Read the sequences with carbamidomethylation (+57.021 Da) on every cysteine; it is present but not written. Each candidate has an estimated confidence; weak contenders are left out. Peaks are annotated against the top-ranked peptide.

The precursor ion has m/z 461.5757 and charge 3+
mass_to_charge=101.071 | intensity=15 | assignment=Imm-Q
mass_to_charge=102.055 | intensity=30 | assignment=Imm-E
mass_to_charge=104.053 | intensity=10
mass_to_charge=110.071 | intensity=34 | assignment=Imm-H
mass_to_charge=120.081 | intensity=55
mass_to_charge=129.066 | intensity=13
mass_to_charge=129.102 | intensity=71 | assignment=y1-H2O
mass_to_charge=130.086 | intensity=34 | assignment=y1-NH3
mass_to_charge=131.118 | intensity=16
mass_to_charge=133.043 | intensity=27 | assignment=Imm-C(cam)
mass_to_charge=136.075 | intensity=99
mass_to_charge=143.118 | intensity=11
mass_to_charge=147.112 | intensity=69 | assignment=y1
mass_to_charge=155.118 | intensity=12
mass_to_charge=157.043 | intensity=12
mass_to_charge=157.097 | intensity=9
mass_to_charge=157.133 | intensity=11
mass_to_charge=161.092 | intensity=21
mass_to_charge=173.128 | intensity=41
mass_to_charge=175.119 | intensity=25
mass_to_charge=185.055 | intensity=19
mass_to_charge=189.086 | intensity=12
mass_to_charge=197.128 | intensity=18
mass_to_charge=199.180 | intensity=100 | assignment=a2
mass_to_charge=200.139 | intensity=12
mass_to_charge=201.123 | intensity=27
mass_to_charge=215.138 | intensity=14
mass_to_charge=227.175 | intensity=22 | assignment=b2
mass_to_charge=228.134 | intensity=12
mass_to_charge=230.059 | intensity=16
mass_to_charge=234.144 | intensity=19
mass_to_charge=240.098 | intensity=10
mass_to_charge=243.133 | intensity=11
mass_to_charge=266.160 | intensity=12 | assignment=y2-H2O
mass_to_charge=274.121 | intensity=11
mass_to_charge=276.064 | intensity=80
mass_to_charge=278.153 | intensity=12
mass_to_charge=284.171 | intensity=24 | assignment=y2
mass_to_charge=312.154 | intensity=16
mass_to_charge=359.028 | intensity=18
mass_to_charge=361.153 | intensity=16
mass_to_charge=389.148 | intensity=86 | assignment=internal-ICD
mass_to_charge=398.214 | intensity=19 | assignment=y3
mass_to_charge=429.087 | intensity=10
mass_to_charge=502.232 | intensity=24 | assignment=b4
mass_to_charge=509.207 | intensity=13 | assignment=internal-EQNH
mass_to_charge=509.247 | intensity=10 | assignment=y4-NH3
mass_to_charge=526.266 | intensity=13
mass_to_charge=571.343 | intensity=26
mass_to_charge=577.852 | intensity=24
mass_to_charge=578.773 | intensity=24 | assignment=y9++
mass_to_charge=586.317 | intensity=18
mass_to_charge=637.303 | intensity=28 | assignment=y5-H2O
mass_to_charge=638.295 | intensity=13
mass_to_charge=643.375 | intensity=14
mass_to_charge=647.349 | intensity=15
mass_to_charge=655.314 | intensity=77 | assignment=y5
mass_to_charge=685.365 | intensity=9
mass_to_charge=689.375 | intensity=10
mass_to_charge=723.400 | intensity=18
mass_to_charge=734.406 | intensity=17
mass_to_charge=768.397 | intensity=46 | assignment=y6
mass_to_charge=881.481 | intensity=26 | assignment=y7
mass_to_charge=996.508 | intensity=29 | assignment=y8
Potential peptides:
  IICDLIEQNHK (99%)
PTMs: only the fixed ones
Chemical formula: C59H99N17O19S
Calculated mass: 1381.7024 Da
Share of listed intensity explained: 49%
Cleavages seen: 8 of 10
Observed mass: 1381.705 Da
Stretches of unproven order: E7-Q8

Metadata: Sample origin: Actinia fragacea. Sample details: material: nematocysts; extract: SDT buffer protein extract, trypsin digest. Proteins were digested with trypsin. Spectra from Q Exactive HF.